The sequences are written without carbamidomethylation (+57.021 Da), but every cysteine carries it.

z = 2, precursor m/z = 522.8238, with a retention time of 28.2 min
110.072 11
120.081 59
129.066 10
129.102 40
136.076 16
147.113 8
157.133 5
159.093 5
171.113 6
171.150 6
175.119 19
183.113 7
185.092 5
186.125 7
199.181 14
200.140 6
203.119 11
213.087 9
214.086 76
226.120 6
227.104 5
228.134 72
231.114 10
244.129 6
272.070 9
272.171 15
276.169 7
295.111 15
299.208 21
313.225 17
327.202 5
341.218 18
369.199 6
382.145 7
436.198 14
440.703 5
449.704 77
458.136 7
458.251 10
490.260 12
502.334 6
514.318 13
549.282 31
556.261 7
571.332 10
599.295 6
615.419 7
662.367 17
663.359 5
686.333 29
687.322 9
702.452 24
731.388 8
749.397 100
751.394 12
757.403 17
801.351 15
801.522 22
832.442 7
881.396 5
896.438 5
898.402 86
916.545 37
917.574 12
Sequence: KDVSLTLLR, 90%
Modified residues: none
Formula: C46H85N13O14
Calculated mass: 1043.6339 Da
Error: -0.8 ppm
Intensity explained: 13%
Bond coverage: 6 of 8
Neutral mass: 1043.633 Da
Identified fragments:
110.072 11 n/a
120.081 59 n/a
129.066 10 n/a
129.102 40 n/a
136.076 16 n/a
147.113 8 n/a
157.133 5 n/a
159.093 5 n/a
171.113 6 n/a
171.150 6 n/a
175.119 19 y1+
183.113 7 n/a
185.092 5 n/a
186.125 7 n/a
199.181 14 n/a
200.140 6 n/a
203.119 11 n/a
213.087 9 n/a
214.086 76 n/a
226.120 6 b2-H2O+
227.104 5 b2-NH3+
228.134 72 n/a
231.114 10 n/a
244.129 6 b2+
272.070 9 n/a
272.171 15 n/a
276.169 7 n/a
295.111 15 n/a
299.208 21 y5-H2O++
313.225 17 n/a
327.202 5 n/a
341.218 18 n/a
369.199 6 n/a
382.145 7 n/a
436.198 14 n/a
440.703 5 n/a
449.704 77 n/a
458.136 7 n/a
458.251 10 n/a
490.260 12 n/a
502.334 6 y4+
514.318 13 n/a
549.282 31 n/a
556.261 7 n/a
571.332 10 n/a
599.295 6 n/a
615.419 7 y5+
662.367 17 n/a
663.359 5 n/a
686.333 29 n/a
687.322 9 n/a
702.452 24 y6+
731.388 8 n/a
749.397 100 n/a
751.394 12 n/a
757.403 17 n/a
801.351 15 n/a
801.522 22 y7+
832.442 7 n/a
881.396 5 n/a
896.438 5 n/a
898.402 86 n/a
916.545 37 y8+
917.574 12 n/a
Another precursor seems to contribute: FM(ox)SILCTR/2 at m/z 522.25, with y2+ 276.169, b2+ 295.111, b3+ 382.145, y3+ 436.198, y4+ 549.282, y5+ 662.367, y6+ 749.397, y7+ 896.438

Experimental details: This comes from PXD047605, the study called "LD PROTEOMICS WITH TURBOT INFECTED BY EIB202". The analysed material came from Scophthalmus maximus. Sample details: material: liver lipid droplets; time: 48 hours post-injection; treatment: PBS injection (control). Proteins were cut into peptides with trypsin. Spectra were acquired by HCD fragmentation; the instrument was Q Exactive HF.